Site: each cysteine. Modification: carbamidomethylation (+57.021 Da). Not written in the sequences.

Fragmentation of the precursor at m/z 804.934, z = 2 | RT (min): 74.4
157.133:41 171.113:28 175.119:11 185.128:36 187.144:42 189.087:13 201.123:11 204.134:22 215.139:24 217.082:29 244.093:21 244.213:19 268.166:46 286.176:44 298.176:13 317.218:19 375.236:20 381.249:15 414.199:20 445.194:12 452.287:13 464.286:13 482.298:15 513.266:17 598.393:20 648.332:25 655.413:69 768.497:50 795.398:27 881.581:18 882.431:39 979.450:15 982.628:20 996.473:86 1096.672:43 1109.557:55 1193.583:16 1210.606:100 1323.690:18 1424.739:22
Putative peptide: AITITLNSFGTDLSR - 99%
Modified residues: none | Chemical formula: C70H117N19O24 | Matched intensity: 64% | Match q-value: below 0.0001 | Organism: Entamoeba histolytica | Neutral mass: 1607.853 Da | Order not shown by the fragments: A1-I2, G10-D12, L13-S14
Fragment matches: a2+ 157.133 | y1+ 175.119 | b2+ 185.128 | int(IT-CO) 187.144 | int(TD-CO) 189.087 | int(LS) 201.123 | int(IT) 215.139 | int(TD) 217.082 | b3-H2O+ 268.166 | b3+ 286.176 | y3+ 375.236 | b4-H2O+ 381.249 | b5-H2O+ 482.298 | y6+ 648.332 | y7+ 795.398 | y8+ 882.431 | y9-NH3+ 979.450 | y9+ 996.473 | y10+ 1109.557 | y11-NH3+ 1193.583 | y11+ 1210.606 | y12+ 1323.690 | y13+ 1424.739
Likely co-fragmented peptide: AVENVNTIIGPALLGK, charge 2, m/z 804.97; its peaks: b2+ 171.113 | y2+ 204.134 | y3+ 317.218 | b4+ 414.199 | b5+ 513.266 | y6+ 598.393 | y7+ 655.413 | y8+ 768.497 | y9+ 881.581 | y10+ 982.628 | y11+ 1096.672

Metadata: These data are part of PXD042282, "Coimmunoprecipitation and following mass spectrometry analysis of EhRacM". Material from Entamoeba histolytica HM-1:IMSS was analysed. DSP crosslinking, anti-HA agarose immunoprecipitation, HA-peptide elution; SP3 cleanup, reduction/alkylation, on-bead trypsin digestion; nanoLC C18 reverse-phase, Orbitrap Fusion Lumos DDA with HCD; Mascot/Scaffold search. Recorded for this sample: strain: HM-1:IMSS; material: trophozoites; genotype: HA-EhRacM overexpression; treatment: DSP crosslinking; medium: BIS medium; extract: anti-HA co-immunoprecipitation eluate. The protease used was trypsin. Data were collected on Orbitrap Fusion Lumos.